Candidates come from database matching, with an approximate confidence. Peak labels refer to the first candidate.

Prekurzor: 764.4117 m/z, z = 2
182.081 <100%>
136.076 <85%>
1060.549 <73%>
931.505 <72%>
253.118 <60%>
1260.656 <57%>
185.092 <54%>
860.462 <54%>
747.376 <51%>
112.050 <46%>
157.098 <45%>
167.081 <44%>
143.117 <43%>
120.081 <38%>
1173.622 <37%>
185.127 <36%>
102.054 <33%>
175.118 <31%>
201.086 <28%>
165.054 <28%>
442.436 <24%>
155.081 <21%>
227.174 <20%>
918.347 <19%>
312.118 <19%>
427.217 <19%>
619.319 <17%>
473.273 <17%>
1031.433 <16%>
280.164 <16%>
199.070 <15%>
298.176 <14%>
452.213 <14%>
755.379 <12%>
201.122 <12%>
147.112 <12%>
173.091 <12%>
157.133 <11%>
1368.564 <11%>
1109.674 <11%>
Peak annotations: y1 (175.118), y5 (619.319), y6 (747.376), y7 (860.462), y8 (931.505), y9 (1060.549), y10 (1173.622), y11 (1260.656), a2 (143.117), PSL-H2O internal (280.164), PSL internal (298.176), PSLE internal (427.217), imm E (102.054)
Interpretation: AVPSLEALQAELMR (prob. 99%)
PTMs: none | Molecular formula: C66H114N18O21S | Mass error: -2.5 ppm | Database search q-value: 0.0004

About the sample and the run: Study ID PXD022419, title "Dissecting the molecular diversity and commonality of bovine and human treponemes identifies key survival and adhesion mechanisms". Peptides were produced with trypsin as the protease. Instrument used: Q Exactive.